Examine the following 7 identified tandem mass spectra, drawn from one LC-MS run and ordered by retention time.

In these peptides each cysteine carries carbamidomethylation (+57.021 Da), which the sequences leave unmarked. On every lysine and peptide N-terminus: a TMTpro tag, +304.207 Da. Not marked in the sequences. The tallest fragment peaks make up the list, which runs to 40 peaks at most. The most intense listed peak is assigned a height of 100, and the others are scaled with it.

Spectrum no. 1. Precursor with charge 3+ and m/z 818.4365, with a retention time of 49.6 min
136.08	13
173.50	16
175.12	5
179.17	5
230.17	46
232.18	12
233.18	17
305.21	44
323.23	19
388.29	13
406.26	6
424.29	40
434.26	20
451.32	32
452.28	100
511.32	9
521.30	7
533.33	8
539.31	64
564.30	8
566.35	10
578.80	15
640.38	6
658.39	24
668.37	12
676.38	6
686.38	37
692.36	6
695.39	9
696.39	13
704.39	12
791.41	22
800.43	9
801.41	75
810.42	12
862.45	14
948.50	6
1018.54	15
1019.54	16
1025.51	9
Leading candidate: ELEDAYWKDEDK
Chance of being right: 0.99
Precursor mass error: -2.7 ppm
Matched intensity: 24%
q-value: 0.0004
Residues whose order the peaks leave open: L2-E3, W7-K8
Identified fragments: 451.32 (y1); 566.35 (y2); 695.39 (y3); 810.42 (y4); 434.26 (b1); 676.38 (b3); 791.41 (b4); 862.45 (b5); 1025.51 (b6); 406.26 (a1); 136.08 (Y immonium); 305.21 (intact tag)

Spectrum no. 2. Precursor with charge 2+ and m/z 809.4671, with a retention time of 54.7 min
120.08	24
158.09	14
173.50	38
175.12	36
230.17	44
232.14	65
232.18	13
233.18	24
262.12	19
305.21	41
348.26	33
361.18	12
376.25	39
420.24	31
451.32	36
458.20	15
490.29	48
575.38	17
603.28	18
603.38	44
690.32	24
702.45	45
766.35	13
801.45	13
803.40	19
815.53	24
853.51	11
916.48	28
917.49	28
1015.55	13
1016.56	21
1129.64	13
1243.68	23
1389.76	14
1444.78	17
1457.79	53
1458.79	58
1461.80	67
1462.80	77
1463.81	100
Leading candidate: ANLVLLSGANEGR
Chance of being right: 0.99
Precursor mass error: +1.6 ppm
Matched intensity: 44%
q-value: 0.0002
Residues whose order the peaks leave open: G8-N10
Identified fragments: 175.12 (y1); 232.14 (y2); 361.18 (y3); 603.28 (y6); 690.32 (y7); 803.40 (y8); 916.48 (y9); 1015.55 (y10); 376.25 (b1); 490.29 (b2); 603.38 (b3); 702.45 (b4); 815.53 (b5); 158.09 (y1-NH3); 458.20 (y4-NH3); 348.26 (a1); 575.38 (a3); 305.21 (intact tag); 917.49 (y9 iso1)

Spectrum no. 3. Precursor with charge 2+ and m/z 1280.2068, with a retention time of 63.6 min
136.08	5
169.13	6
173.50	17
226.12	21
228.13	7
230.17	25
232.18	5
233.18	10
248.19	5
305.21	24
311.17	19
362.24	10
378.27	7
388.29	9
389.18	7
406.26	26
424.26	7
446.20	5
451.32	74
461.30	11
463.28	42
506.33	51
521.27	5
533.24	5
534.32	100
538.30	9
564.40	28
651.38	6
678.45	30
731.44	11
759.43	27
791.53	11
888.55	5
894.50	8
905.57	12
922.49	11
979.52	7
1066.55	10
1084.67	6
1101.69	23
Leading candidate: TGAPQYGSYGTAPVNLNIK
Chance of being right: 0.99
Precursor mass error: +0.0 ppm
Matched intensity: 85%
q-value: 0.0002
Residues whose order the peaks leave open: P4-Q5, Y9-A12, P13-V14
Identified fragments: 451.32 (y1); 564.40 (y2); 678.45 (y3); 791.53 (y4); 905.57 (y5); 1101.69 (y7); 406.26 (b1); 463.28 (b2); 534.32 (b3); 759.43 (b5); 922.49 (b6); 979.52 (b7); 1066.55 (b8); 888.55 (y5-NH3); 1084.67 (y7-NH3); 378.27 (a1); 506.33 (a3); 731.44 (a5); 894.50 (a6); 226.12 (int(PQ)); 228.13 (int(NL)); 311.17 (int(PVN)); 389.18 (int(PQY)); 424.26 (int(PVNL)); 446.20 (int(PQYG)); 533.24 (int(PQYGS)); 538.30 (int(PVNLN)); 651.38 (int(PVNLNI)); 136.08 (Y immonium); 305.21 (intact tag)

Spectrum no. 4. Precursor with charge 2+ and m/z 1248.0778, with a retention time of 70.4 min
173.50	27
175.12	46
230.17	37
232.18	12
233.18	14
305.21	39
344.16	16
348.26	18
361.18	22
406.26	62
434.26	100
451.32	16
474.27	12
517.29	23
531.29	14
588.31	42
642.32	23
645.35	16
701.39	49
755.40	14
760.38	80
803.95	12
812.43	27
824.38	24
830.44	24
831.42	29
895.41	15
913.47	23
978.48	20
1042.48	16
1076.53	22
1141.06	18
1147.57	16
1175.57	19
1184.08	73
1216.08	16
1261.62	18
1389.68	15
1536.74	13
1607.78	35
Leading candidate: EM(ox)QDAFQNAYM(ox)ELGGLGER
Chance of being right: 0.99
Precursor mass error: -0.7 ppm
Matched intensity: 75%
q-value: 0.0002
Residues whose order the peaks leave open: M2-D4, Q7-M11, G17-E18
Identified fragments: 175.12 (y1); 361.18 (y3); 474.27 (y4); 531.29 (y5); 588.31 (y6); 701.39 (y7); 830.44 (y8); 434.26 (b1); 824.38 (b4); 895.41 (b5); 1042.48 (b6); 344.16 (y3-NH3); 812.43 (y8-H2O); 913.47 (y9-CH4SO); 1076.53 (y10-CH4SO); 1147.57 (y11-CH4SO); 1261.62 (y12-CH4SO); 1389.68 (y13-CH4SO); 1536.74 (y14-CH4SO); 1607.78 (y15-CH4SO); 517.29 (b2-CH4SO); 645.35 (b3-CH4SO); 760.38 (b4-CH4SO); 831.42 (b5-CH4SO); 978.48 (b6-CH4SO); 406.26 (a1); 1216.08 (precursor-CH4SO++); 305.21 (intact tag)

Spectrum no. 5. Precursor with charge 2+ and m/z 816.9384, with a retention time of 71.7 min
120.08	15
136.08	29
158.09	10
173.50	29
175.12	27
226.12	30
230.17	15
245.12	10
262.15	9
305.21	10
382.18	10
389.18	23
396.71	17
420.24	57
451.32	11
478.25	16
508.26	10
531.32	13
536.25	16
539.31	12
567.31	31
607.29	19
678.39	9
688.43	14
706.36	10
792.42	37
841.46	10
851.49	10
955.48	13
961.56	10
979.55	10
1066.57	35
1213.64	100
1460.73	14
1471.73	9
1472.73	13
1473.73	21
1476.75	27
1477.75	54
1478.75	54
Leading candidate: DFPQYFAVVSR
Chance of being right: 0.99
Precursor mass error: -0.6 ppm
Matched intensity: 62%
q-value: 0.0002
Residues whose order the peaks leave open: P3-Q4, A7-V9
Identified fragments: 175.12 (y1); 262.15 (y2); 531.32 (y5); 678.39 (y6); 841.46 (y7); 1066.57 (y9); 1213.64 (y10); 420.24 (b1); 567.31 (b2); 792.42 (b4); 955.48 (b5); 158.09 (y1-NH3); 245.12 (y2-NH3); 539.31 (a2); 226.12 (int(PQ)); 382.18 (int(YFA)); 389.18 (int(PQY)); 536.25 (int(FPQY)); 607.29 (int(PQYFA)); 706.36 (int(PQYFAV)); 120.08 (F immonium); 136.08 (Y immonium); 305.21 (intact tag)

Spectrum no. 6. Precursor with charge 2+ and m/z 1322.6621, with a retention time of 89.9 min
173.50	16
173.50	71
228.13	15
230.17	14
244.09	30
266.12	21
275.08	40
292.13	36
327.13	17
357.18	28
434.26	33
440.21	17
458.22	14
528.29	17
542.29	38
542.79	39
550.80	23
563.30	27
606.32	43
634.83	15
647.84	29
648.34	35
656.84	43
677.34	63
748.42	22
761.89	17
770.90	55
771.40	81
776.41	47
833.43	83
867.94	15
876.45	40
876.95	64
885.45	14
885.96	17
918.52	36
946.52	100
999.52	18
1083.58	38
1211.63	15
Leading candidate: EENVGLHQTLDQTLNELNCI
Chance of being right: 0.99
Precursor mass error: -1.5 ppm
Matched intensity: 68%
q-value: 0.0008
Residues whose order the peaks leave open: T9-D11, Q12-T13, L14-N18, C19-I20
Identified fragments: 292.13 (y2); 434.26 (b1); 563.30 (b2); 677.34 (b3); 776.41 (b4); 833.43 (b5); 946.52 (b6); 1083.58 (b7); 1211.63 (b8); 770.90 (b11++); 885.45 (b13++); 761.89 (b11-H2O++); 876.45 (b13-H2O++); 748.42 (a4); 918.52 (a6); 228.13 (int(LN)); 244.09 (int(EN)); 266.12 (int(HQ)); 275.08 (int(NC)); 357.18 (int(LDQ)); 458.22 (int(QTLD)); 771.40 (b11++ iso1); 876.95 (b13-H2O++ iso1); 885.96 (b13++ iso1)

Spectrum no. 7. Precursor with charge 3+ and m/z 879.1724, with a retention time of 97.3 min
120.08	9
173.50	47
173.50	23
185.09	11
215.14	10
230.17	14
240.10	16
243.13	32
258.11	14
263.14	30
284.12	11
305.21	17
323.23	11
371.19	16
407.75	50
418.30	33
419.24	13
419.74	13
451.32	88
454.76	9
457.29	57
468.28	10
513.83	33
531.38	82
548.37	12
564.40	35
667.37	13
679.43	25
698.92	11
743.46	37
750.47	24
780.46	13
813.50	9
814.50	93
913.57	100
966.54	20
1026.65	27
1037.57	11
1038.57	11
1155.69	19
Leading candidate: LLPDAVLEQLTTASEADIK
Chance of being right: 0.99
Precursor mass error: -0.9 ppm
Matched intensity: 63%
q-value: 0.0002
Residues whose order the peaks leave open: P3-D4, Q9-A13, S14-E15
Identified fragments: 451.32 (y1); 564.40 (y2); 679.43 (y3); 750.47 (y4); 966.54 (y6); 418.30 (b1); 531.38 (b2); 743.46 (b4); 814.50 (b5); 913.57 (b6); 1026.65 (b7); 1155.69 (b8); 215.14 (int(LT)); 240.10 (int(EQ-H2O)); 243.13 (int(LE)); 258.11 (int(EQ)); 284.12 (int(PDA)); 371.19 (int(LEQ)); 305.21 (intact tag)

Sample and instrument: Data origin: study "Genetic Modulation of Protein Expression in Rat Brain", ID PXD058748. Source species: Rattus norvegicus. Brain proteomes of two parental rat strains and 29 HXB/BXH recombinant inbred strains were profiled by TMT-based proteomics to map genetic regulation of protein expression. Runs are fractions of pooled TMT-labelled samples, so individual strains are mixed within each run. The sample: material: whole brain. Protease used: trypsin. Spectra from Orbitrap Fusion, fragmentation method HCD.